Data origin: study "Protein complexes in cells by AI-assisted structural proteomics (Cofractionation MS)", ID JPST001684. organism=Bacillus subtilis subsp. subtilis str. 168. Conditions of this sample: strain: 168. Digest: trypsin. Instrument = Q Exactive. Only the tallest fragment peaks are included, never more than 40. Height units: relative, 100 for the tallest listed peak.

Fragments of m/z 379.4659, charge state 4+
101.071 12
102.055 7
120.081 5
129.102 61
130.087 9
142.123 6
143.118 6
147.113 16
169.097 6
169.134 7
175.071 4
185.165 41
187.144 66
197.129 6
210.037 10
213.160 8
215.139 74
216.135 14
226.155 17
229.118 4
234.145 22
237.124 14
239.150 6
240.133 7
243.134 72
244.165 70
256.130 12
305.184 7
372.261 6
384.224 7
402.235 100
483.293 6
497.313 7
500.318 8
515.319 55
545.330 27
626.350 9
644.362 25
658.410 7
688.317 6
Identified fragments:
147.11,y1 +K
244.17,y2 +P
372.26,y3 +K
500.32,y4 +Q
215.14,b2 +TI
129.10,y1-H2O
130.09,y1-NH3
226.16,y2-H2O
483.29,y4-NH3
197.13,b2-H2O
187.14,a2
101.07,Q immonium
102.06,E immonium
Suggested sequence: TIDSKLDELQKPK (very likely)
Elemental formula: C66H115N17O23 | Bonds covered: 5 of 12 | Precursor neutral mass: 1513.834 Da | Residues the ladder does not order: T1-I2, D3-L9